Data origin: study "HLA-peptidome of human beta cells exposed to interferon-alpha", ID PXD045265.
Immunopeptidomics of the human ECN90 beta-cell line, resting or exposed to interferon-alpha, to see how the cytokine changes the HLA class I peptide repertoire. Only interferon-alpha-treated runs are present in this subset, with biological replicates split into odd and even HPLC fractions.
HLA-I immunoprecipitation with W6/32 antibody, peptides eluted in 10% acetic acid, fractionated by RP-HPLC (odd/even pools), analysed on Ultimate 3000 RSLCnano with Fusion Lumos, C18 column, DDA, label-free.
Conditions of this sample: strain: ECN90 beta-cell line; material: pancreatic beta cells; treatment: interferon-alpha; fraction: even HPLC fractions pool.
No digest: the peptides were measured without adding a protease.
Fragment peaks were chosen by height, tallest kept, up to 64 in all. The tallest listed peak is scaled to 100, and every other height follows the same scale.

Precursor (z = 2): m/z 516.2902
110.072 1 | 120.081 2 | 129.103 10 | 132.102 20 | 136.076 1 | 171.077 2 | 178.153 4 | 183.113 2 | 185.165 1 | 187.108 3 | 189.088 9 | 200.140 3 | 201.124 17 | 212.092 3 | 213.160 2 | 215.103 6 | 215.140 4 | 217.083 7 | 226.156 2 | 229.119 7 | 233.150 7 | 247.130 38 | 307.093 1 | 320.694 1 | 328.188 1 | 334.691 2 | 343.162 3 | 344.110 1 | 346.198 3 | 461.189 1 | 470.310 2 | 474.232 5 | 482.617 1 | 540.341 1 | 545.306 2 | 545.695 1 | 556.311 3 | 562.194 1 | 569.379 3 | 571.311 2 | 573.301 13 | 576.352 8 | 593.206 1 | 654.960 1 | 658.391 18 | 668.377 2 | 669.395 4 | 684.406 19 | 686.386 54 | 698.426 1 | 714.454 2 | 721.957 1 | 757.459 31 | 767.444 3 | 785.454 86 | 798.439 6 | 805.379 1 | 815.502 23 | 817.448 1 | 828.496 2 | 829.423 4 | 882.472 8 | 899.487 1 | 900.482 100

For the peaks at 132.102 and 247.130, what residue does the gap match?
With a residue mass of 115.027, aspartate (D) matches the gap of 115.028.

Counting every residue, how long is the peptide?
It has 9 residues.

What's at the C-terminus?
Leucine or isoleucine (L/I)

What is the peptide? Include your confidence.
SETRVLVDI
Match confidence: firm

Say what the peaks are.
  132.102 y1
  247.130 y2
  346.198 y3
  714.454 y6
  815.502 y7
  217.083 b2
  474.232 b4
  573.301 b5
  686.386 b6
  785.454 b7
  900.482 b8
  229.119 y2-H2O
  328.188 y3-H2O
  540.341 y5-H2O
  668.377 b6-H2O
  334.691 b6-H2O++
  767.444 b7-H2O
  882.472 b8-H2O
  189.088 a2
  545.306 a5
  658.391 a6
  757.459 a7
  185.165 int(VL-CO)
  187.108 int(VD-CO)
  213.160 int(VL)
  215.103 int(VD)
  470.310 int(TRVL)

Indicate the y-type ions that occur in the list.
y1, y2, y3, y6 and y7.

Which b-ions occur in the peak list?
b2, b4, b5, b6, b7 and b8.